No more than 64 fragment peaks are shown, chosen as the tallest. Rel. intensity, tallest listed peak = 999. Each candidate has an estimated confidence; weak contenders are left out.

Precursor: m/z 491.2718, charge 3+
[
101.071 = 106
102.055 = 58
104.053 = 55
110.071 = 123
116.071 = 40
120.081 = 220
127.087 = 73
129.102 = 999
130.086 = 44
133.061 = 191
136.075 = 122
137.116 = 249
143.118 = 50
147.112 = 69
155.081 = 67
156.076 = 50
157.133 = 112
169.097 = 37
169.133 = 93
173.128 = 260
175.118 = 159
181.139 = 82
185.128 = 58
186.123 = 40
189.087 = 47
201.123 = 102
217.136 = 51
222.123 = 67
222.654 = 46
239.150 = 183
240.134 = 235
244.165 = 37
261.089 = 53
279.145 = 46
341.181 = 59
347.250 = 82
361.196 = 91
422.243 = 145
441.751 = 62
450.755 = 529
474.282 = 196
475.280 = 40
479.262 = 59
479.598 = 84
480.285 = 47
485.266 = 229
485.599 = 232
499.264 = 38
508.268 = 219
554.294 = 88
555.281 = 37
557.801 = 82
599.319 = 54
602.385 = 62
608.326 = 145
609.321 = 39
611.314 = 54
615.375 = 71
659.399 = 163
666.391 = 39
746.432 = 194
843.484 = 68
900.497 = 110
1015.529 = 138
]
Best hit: QKTVDGPSGKLWR
Assignment confidence: 99%
Formula: C65H106N20O19
Monoisotopic mass: 1470.7943 Da
Error: -0.5 ppm
Backbone bonds with an ion: 11 of 12
Organism: Homo sapiens
Neutral mass: 1470.794 Da
Peak annotations: 101.071 [a1], 120.081 [b2-H2O++], 127.087 [int. GP-CO], 155.081 [int. GP], 173.128 [int. TV-CO], 175.118 [y1], 186.123 [int. GK], 201.123 [int. TV], 239.150 [b2-H2O], 240.134 [b2-NH3], 341.181 [b3-NH3], 361.196 [y2], 422.243 [y7++], 441.751 [y8-H2O++], 450.755 [y8++], 474.282 [y3], 485.266 [precursor-H2O+++], 485.599 [precursor-NH3+++], 499.264 [y9-H2O++], 508.268 [y9++], 554.294 [b5-H2O], 555.281 [b5-NH3], 557.801 [y10++], 599.319 [y11-H2O++], 602.385 [y4], 608.326 [y11++], 611.314 [b6-H2O], 659.399 [y5], 746.432 [y6], 843.484 [y7], 900.497 [y8], 1015.529 [y9]

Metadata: Organism(s): Homo sapiens. Sample conditions: material: cell lysate; method: SILAC, Q Exactive; silac pair: MCF-10A vs MCF-7. The experiment used HCD for fragmentation.